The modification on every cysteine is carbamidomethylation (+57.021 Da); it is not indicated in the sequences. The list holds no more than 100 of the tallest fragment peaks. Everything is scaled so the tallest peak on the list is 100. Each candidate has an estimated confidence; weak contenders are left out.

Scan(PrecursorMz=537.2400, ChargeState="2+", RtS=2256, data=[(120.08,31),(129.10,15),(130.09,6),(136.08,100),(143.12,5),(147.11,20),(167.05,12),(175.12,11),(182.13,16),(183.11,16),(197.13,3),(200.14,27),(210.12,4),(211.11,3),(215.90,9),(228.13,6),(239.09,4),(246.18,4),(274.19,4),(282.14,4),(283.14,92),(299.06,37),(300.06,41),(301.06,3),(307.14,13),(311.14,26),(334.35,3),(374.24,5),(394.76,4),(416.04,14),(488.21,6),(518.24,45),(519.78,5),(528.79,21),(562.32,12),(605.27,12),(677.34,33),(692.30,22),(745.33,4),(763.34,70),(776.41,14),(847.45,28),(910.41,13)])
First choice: YFASSPNCK (99%)
Error: +0.6 ppm
Intensity explained: 57%
Cleavages seen: 7 of 8
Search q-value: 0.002
Protein: MAM and LDL-receptor class A domain-containing protein 1 (MALRD1, A0A2B4S394)
Residues: 7958-7966
Matched peaks: {"147.11": "y1", "307.14": "y2", "518.24": "y4", "605.27": "y5", "692.30": "y6", "763.34": "y7", "910.41": "y8", "311.14": "b2", "129.10": "y1-H2O", "130.09": "y1-NH3", "745.33": "y7-H2O", "283.14": "a2", "120.08": "F immonium", "136.08": "Y immonium"}

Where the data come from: The analysed material came from Stylophora pistillata. Experimental condition: material: skeleton (cleaned skeletal powder); treatment: BS3 cross-linking; extract: EDTA-soluble skeletal organic matrix. Enzymatic digestion was performed using trypsin. Analysis was carried out on Q Exactive HF.